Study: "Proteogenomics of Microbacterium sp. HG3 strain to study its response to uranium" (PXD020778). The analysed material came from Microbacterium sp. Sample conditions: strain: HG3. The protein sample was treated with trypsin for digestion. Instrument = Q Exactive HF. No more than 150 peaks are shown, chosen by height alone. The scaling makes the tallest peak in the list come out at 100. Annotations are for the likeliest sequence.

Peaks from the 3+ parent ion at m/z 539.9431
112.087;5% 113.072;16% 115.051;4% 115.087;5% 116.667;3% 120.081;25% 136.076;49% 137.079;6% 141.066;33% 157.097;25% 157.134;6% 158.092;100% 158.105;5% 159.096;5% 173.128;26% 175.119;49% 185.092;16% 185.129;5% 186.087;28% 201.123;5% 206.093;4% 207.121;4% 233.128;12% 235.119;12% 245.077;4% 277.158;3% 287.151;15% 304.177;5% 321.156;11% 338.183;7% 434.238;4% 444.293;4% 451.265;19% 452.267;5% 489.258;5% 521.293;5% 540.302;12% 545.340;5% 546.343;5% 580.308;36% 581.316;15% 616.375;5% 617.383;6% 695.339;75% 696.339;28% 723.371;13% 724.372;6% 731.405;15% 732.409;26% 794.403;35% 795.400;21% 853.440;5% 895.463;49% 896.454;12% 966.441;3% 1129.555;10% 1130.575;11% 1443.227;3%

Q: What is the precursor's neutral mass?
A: First m/z − 1.00728, then × 3: 1616.807 Da.

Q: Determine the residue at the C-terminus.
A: Arginine, symbol R.

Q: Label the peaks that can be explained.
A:
175.119: y1 +R
338.183: y2 +Y
451.265: y3 +L
580.308: y4 +E
695.339: y5 +D
794.403: y6 +V
895.463: y7 +T
1129.555: y9 +PH
186.087: b2 +NA
489.258: b4 +FR
723.371: b6 +PH
321.156: y2-NH3
434.238: y3-NH3
158.092: a2
173.128: internal-TV-CO
201.123: internal-TV
235.119: internal-PH
245.077: internal-DE
304.177: internal-FR
112.087: immonium R-NH3
120.081: immonium F
136.076: immonium Y
137.079: immonium Y M+1
159.096: a2 M+1
452.267: y3 M+1
581.316: y4 M+1
696.339: y5 M+1
724.372: b6 M+1
795.400: y6 M+1

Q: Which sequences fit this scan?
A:
1) NAFRPHTVDELYR 99%
Further peaks fit a co-eluting peptide: SPYDATVVAR, 2+, precursor 539.78. Ions: b2 185.092, y4 444.293, y5 545.340, y6 616.375, y7 731.405